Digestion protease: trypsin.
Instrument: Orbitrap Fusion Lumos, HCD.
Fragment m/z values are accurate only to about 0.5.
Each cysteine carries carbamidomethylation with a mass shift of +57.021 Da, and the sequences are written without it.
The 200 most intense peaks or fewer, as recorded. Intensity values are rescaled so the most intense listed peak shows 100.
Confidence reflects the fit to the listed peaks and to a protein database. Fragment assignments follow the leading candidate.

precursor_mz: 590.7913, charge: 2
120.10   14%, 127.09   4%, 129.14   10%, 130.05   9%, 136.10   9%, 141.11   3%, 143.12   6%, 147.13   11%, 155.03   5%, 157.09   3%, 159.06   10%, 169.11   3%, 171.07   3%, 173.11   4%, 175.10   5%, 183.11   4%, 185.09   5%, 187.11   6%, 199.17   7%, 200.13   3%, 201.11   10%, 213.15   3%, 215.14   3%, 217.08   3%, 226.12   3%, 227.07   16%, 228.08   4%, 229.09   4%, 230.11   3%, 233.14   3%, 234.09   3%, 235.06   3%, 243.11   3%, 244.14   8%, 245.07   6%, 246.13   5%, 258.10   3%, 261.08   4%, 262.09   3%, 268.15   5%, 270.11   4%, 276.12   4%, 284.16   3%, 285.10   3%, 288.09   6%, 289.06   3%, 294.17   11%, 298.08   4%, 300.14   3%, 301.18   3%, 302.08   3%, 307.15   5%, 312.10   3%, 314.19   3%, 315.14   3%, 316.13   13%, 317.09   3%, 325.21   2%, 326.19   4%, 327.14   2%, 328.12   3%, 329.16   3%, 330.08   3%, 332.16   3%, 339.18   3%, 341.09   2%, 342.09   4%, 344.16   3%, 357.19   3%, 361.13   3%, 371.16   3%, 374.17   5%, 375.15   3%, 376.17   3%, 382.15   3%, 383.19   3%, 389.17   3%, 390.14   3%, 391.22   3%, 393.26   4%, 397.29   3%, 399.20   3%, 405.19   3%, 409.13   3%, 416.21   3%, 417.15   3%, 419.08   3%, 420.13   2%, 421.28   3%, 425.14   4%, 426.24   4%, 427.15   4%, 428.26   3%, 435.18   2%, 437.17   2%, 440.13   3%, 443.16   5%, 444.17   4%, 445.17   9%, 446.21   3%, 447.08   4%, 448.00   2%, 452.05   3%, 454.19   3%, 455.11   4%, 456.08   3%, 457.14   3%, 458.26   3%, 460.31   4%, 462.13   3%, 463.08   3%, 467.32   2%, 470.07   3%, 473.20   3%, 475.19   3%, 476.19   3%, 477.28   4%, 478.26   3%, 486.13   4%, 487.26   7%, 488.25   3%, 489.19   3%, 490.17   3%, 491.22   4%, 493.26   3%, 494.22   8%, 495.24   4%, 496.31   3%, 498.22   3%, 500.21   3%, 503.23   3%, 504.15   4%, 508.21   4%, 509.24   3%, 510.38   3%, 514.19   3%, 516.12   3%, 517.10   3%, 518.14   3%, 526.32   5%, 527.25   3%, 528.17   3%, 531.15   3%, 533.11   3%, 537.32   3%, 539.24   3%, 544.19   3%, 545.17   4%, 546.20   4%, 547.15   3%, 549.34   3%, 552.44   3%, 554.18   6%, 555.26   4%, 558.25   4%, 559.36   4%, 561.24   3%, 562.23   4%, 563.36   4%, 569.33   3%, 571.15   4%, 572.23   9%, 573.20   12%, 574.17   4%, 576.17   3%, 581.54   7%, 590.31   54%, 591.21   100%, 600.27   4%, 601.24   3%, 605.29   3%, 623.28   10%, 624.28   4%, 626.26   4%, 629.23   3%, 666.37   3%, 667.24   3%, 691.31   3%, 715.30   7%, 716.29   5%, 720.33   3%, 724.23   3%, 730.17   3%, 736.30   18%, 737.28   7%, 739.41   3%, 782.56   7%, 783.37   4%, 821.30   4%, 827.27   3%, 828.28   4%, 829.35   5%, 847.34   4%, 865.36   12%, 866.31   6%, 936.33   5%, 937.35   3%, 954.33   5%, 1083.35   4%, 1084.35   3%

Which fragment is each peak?
- 147.13: y(1)
- 294.17: y(2)
- 393.26: y(3)
- 494.22: y(4)
- 623.28: y(5)
- 736.30: y(6)
- 865.36: y(7)
- 936.33: y(8)
- 316.13: b(3)
- 445.17: b(4)
- 558.25: b(5)
- 129.14: y(1)-H2O
- 276.12: y(2)-H2O
- 227.07: b(2)-H2O
- 298.08: b(3)-H2O
- 427.15: b(4)-H2O
- 217.08: a(2)
- 288.09: a(3)
- 581.54: precursor-H2O^2+
- 120.10: imm. F
- 446.21: b(4) iso1
- 495.24: y(4) iso1
- 624.28: y(5) iso1
- 737.28: y(6) iso1
- 866.31: y(7) iso1
- 937.35: y(8) iso1

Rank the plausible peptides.
* [+42.0106]-SDAELETVFK | firm